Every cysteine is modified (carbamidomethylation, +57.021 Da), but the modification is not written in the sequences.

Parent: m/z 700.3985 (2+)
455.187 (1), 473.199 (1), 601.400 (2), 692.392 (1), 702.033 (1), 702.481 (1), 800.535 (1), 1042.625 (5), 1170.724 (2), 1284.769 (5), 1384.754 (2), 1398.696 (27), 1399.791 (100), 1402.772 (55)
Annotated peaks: [(601.400, "y4"), (1042.625, "y8"), (1170.724, "y9 +K"), (1284.769, "y10 +N"), (473.199, "b4"), (455.187, "b4-18"), (1399.791, "precursor")]
Peptide matches:
#1 DNKDQVVK(hib)VLR	0.35
#2 something else	0.65

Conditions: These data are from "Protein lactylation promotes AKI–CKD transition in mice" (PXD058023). The sample originates from Mus musculus. Conditions of this sample: material: kidney. Cleaved with trypsin. Analysis was carried out on timsTOF Pro. Note that fragments of known charge are reported as if singly charged.